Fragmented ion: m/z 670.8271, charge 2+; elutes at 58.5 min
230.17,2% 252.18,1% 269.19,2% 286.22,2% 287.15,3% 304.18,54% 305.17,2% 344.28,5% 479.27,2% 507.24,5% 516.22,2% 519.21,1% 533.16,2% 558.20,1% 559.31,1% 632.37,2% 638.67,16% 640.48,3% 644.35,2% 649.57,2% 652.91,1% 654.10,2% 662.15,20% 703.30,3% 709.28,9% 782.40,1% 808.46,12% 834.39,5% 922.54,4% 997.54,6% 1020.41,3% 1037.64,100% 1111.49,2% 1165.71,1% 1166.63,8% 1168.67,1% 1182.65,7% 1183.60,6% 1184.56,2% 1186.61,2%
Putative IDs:
#1 [+229.1629]-NYMAVNDER (confidence 99%)
Modifications: a TMT 6/10/11-plex tag on the N-terminus; Formula: C53[13C]4H90N15[15N]O19S; Calculated mass: 1339.6393 Da; Explained intensity: 79%; Bond coverage: 8 of 8; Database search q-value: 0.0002; Protein match: Multidrug resistance-associated protein (PAPYR_3321, A0ABQ8UMA8); Protein positions: 354-362; Species: Paratrimastix pyriformis
Ions assigned: 286.22 y2-H2O, 287.15 y2-NH3, 304.18 y2, 344.28 b1, 479.27 a2, 507.24 b2, 632.37 y5, 662.15 parent-H2O²⁺, 703.30 y6, 709.28 b4, 808.46 b5, 834.39 y7, 922.54 b6, 997.54 y8, 1020.41 b7-NH3, 1037.64 b7, 1166.63 b8

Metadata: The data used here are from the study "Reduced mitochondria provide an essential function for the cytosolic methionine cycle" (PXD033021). The sample is from Paratrimastix pyriformis. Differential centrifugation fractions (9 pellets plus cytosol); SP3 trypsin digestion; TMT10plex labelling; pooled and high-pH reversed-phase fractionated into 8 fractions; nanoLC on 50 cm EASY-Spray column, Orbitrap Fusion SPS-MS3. Sample conditions: material: cells; tmt channels: differential centrifugation subcellular fractions (LOPIT). The proteins underwent trypsin digestion. Acquisition: CID on Orbitrap Fusion. Fragment tolerance: 0.5 m/z.